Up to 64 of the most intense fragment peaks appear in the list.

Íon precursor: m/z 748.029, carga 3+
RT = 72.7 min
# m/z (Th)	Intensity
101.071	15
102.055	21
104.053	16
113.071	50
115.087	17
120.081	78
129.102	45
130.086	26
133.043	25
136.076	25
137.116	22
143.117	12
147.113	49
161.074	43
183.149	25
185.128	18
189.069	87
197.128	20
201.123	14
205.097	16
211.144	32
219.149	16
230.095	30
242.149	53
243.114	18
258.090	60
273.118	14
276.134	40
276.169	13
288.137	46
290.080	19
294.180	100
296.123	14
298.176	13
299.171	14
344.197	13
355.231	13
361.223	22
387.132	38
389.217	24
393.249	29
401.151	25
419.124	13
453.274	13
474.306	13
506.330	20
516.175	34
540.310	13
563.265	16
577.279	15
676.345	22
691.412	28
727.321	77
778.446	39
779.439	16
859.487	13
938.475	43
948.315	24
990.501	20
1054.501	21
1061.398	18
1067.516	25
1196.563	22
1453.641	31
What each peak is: 147.11 y1 | 294.18 y2 | 393.25 y3 | 197.13 y3²⁺ | 506.33 y4 | 691.41 y6 | 778.45 y7 | 938.48 y8 | 1067.52 y9 | 1196.56 y10 | 1453.64 y12 | 727.32 y12²⁺ | 189.07 b2 | 288.14 b3 | 563.27 b6 | 676.35 b7 | 129.10 y1-H2O | 130.09 y1-NH3 | 276.17 y2-H2O | 161.07 a2 | 183.15 int(LP-CO) | 185.13 int(AL) | 205.10 int(FG) | 211.14 int(LP) | 230.10 int(PC[Carbamidomethyl]-CO) | 242.15 int(QL) | 258.09 int(PC[Carbamidomethyl]) | 273.12 int(SGQ) | 276.13 int(FGA) | 290.08 int(C[Carbamidomethyl]E) | 299.17 int(GQL) | 355.23 int(GALL) | 387.13 int(PC[Carbamidomethyl]E) | 389.22 int(FGAL) | 419.12 int(C[Carbamidomethyl]EE) | 516.18 int(PC[Carbamidomethyl]EE) | 101.07 imm. Q | 102.06 imm. E | 104.05 imm. M | 120.08 imm. F | 133.04 imm. C(cam)
Top hit: GMVFGALLPC[Carbamidomethyl]EEC[Carbamidomethyl]SGQLVFK
Conf.: 0.99
Alternatives: none close
PTMs: carbamidomethylation on C10 and carbamidomethylation on C13
Formula: C99H156N24O29S3
Bonds covered: 14 of 19
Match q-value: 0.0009
Measured neutral mass: 2241.065 Da
Stretches of unproven order: G1-M2, F4-A6, P9-C10, G15-Q16

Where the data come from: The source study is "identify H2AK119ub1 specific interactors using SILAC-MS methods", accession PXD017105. Source species: Homo sapiens. Conditions of this sample: strain: HEK293T; material: nuclear extract pull-down; extract: mononucleosome pull-down, in-gel digest; bait: H2AK119ub1 mononucleosome and unmodified H2A mononucleosome mixed. Proteins were digested with trypsin. Fragment spectra were generated by HCD and measured on Q Exactive.